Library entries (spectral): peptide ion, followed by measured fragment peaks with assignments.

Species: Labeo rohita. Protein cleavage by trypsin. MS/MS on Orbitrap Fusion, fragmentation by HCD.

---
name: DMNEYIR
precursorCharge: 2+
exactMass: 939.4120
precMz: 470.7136
m_z: [694.346, 120.079, 171.075, 219.078, 136.074, 175.117, 173.480, 129.101, 697.359, 677.320, 580.302, 110.070, 451.263, 147.111, 288.201, 588.302, 173.461, 242.147, 130.085, 517.264, 235.106, 159.111, 127.085, 159.090, 255.142, 836.358, 244.091, 191.116, 185.163, 207.111, 102.054, 158.091, 361.179, 736.380, 219.113, 201.122, 209.101, 131.117, 721.335, 200.138, 272.171, 247.072, 173.128, 187.105, 583.307, 156.075, 808.392, 678.311, 157.132, 197.127, 143.116, 534.301, 271.174, 822.709, 658.351, 288.134, 714.404, 183.147, 233.163, 582.306, 130.064, 171.148, 229.153, 204.132, 101.070, 187.144, 573.236, 183.111, 225.122, 624.321, 216.096, 595.308, 228.131, 407.205, 211.142, 230.147, 186.121, 104.051, 499.887, 260.196, 185.127, 240.132, 141.065, 222.973, 108.558, 159.059, 120.071, 155.563, 129.064, 119.493, 112.075, 122.211, 142.347, 116.069, 115.085, 120.309, 115.600, 122.404, 114.880]
i: [100, 79, 75, 72, 61, 41, 38, 37, 33, 31, 31, 30, 27, 23, 19, 19, 18, 15, 15, 14, 14, 13, 12, 12, 12, 12, 11, 11, 11, 11, 10, 10, 10, 10, 10, 10, 9, 9, 9, 9, 9, 9, 8, 8, 8, 8, 8, 8, 8, 8, 8, 7, 7, 7, 7, 7, 7, 7, 7, 7, 7, 7, 7, 7, 7, 6, 6, 6, 6, 6, 6, 6, 6, 6, 5, 5, 5, 5, 5, 5, 5, 5, 5, 5, 5, 5, 5, 4, 4, 4, 4, 4, 4, 4, 4, 3, 3, 3, 3]
ann: ["y5", null, null, "a2", "imm. Y", "y1", null, null, null, "y5-NH3", "y4", null, "y3", null, "y2", null, null, null, null, null, null, null, null, null, null, null, null, null, null, null, "imm. E", "y1-NH3", null, null, null, null, null, null, null, null, null, "b2", null, null, null, null, null, null, null, null, null, null, "y2-NH3", null, null, null, null, null, null, null, null, null, null, null, null, null, null, null, null, null, null, null, null, null, null, null, null, "imm. M", null, null, null, null, null, null, null, null, null, null, null, null, null, null, null, null, null, null, null, null, null]
Conf.: 99%

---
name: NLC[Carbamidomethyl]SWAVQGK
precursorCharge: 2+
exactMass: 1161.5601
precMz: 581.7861
m_z: [200.138, 935.440, 775.408, 173.470, 228.133, 136.075, 129.101, 332.191, 204.133, 688.378, 120.080, 147.112, 133.042, 431.259, 159.090, 1058.506, 502.297, 183.112, 388.163, 175.118, 315.166, 104.052, 946.484, 844.433, 314.180, 505.186, 687.329, 155.117, 689.371, 575.313, 217.080, 130.085, 215.138, 274.118, 199.179, 110.070, 173.128, 197.127, 843.424, 217.136, 772.379, 791.411, 189.086, 764.390, 817.430, 141.101, 235.107, 258.144, 975.448, 920.451, 630.354, 143.117, 918.425, 201.122, 185.164, 563.285, 226.117, 572.798, 705.349, 917.455, 101.070, 604.257, 743.432, 186.122, 919.452, 434.148, 213.085, 714.322, 187.070, 690.345, 129.064, 171.112, 371.129, 774.373, 247.106, 186.086, 529.753, 747.413, 299.172, 169.131, 171.075, 558.285, 713.317, 183.148, 102.054, 439.220, 686.013, 169.097, 199.071, 515.326, 974.458, 777.397, 345.153, 744.449, 403.161, 260.195, 246.125, 573.268, 288.202, 565.238]
i: [100, 59, 42, 35, 27, 27, 22, 22, 21, 21, 20, 18, 18, 17, 16, 16, 15, 13, 13, 12, 12, 11, 10, 10, 10, 10, 9, 9, 9, 9, 9, 8, 8, 8, 8, 8, 8, 8, 7, 7, 7, 7, 7, 7, 7, 7, 7, 7, 7, 6, 6, 6, 6, 6, 6, 6, 6, 5, 5, 5, 5, 5, 5, 5, 5, 5, 5, 5, 5, 5, 5, 5, 5, 5, 4, 4, 4, 4, 4, 4, 4, 4, 4, 4, 4, 4, 4, 4, 4, 4, 4, 4, 4, 4, 4, 4, 4, 4, 4, 4]
ann: ["a2", "y8", "y7", null, "b2", null, "y1-H2O", "y3", "y2", "y6", null, "y1", "imm. C(cam)", "y4", "imm. W", null, "y5", null, "b3", null, "y3-NH3", null, null, null, "y3-H2O", "int. C[Carbamidomethyl]SWA", null, null, null, null, null, "y1-NH3", null, null, null, null, null, null, null, null, null, null, null, null, null, null, null, null, null, null, null, null, null, null, null, null, null, null, null, null, "imm. Q", null, null, "y2-H2O", null, "int. C[Carbamidomethyl]SW", null, null, null, null, null, null, null, null, null, null, null, null, "int. AVQ", null, null, null, null, null, null, null, null, null, null, null, null, null, "int. SWA", null, null, null, null, "parent-NH3++", null, null]
Conf.: 99%